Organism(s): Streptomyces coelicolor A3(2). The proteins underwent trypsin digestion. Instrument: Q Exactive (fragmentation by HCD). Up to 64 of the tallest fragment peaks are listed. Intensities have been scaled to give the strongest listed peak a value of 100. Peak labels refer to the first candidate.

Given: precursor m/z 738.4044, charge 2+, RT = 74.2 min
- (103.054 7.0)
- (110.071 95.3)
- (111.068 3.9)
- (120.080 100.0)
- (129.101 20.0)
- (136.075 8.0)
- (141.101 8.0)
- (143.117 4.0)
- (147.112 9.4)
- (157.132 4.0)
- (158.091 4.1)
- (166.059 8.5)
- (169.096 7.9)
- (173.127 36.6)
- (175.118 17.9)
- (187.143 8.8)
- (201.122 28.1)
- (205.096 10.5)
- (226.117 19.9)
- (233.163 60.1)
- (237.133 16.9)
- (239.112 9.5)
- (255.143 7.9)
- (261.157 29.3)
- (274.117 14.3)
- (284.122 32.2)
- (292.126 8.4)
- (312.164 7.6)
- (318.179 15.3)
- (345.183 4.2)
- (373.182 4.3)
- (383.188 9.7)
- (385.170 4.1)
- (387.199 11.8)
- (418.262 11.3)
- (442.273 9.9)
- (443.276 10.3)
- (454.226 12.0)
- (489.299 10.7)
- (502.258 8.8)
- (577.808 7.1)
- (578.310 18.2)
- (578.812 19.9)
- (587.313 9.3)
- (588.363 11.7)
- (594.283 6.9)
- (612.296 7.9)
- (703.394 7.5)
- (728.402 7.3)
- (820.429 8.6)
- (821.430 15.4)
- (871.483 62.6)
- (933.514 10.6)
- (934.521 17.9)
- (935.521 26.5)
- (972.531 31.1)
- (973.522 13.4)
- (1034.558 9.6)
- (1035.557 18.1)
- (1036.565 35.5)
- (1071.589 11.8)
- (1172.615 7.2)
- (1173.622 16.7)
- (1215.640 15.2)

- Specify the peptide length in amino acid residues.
  15 residues in total.

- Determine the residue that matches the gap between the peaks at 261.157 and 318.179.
  Between the peaks lies a gap of 57.022, matching glycine (G), for which the residue mass is 57.021.

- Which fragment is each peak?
  120.080 immonium F, 871.483 y9, 233.163 a2, 284.122 internal PAD, 972.531 y10, 261.157 b2, 129.101 y1-H2O, 318.179 b3, 1215.640 y13, 274.117 internal FGS-H2O, 454.226 internal PADVA, 387.199 b4-H2O, 1071.589 y11, 588.363 y6, 418.262 y4, 489.299 y5, 383.188 internal PADV, 147.112 y1, 587.313 b6-H2O, 292.126 internal FGS, 703.394 y7, 385.170 internal TPAD

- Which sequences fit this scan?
  #1 LFGSVTPADVASAIK (high, 99%)

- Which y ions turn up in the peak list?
  y1, y4, y5, y6, y7, y9, y10, y11 and y13.